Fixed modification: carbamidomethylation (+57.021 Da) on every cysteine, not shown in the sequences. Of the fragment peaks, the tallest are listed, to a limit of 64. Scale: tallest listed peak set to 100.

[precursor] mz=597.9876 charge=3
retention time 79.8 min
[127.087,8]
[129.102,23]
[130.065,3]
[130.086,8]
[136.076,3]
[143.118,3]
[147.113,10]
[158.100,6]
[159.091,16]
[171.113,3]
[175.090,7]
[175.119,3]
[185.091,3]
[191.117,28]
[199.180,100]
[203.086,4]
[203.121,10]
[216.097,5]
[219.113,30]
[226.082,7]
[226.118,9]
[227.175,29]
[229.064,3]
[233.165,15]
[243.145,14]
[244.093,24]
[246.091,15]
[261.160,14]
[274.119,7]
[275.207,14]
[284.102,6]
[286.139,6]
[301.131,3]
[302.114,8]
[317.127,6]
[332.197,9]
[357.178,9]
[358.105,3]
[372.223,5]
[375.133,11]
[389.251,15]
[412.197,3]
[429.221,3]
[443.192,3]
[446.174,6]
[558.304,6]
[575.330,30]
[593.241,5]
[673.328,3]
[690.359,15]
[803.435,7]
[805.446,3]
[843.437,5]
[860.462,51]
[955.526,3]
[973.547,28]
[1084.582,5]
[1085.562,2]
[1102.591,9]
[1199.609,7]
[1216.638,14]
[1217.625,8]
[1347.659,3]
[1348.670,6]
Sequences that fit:
  ILFAMNELGLDWNKK, probability 99%
Modified residues: none | Calculated mass: 1790.9389 Da | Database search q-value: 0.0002 | Observed mass: 1790.941 Da
Peak assignments: 199.180 is a2+; 860.462 is y7+; 575.330 is y4+; 219.113 is internal FA; 227.175 is b2+; 973.547 is y8+; 191.117 is internal FA-CO; 244.093 is internal NE; 129.102 is y1-H2O+; 159.091 is imm. W; 690.359 is b6+; 233.165 is internal LF-CO; 246.091 is internal MN; 389.251 is y3+; 275.207 is y2+; 1216.638 is y10+; 261.160 is internal LF; 243.145 is internal NK; 375.133 is internal MNE; 147.113 is y1+; 1102.591 is b10+; 357.178 is internal NEL; 332.197 is internal LFA; 1217.625 is b11+; 302.114 is internal DW; 130.086 is y1-NH3+; 226.082 is internal NE-H2O; 803.435 is y6+; 274.119 is internal DW-CO; 175.090 is internal AM-CO; 1199.609 is b11-H2O+; 558.304 is b5-H2O+; 317.127 is internal AMN; 446.174 is internal AMNE; 286.139 is internal GLD; 843.437 is y7-NH3+; 216.097 is internal NE-CO; 1084.582 is b10-H2O+; 372.223 is y3-NH3+; 203.086 is internal AM; 143.118 is internal LG-CO; 171.113 is internal LG; 301.131 is internal WN; 673.328 is b6-NH3+; 429.221 is internal WNK; 1347.659 is y11+; 955.526 is y8-H2O+; 1085.562 is b10-NH3+

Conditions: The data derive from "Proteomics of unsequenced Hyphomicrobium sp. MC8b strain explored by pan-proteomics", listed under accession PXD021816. The sample comes from Hyphomicrobium sp. MC8b. Conditions of this sample: strain: MC8b; material: cells; medium: mineral minimal medium; time: exponential phase; genome: PRJEB40967. The proteins underwent trypsin digestion. The spectra were recorded on Q Exactive HF.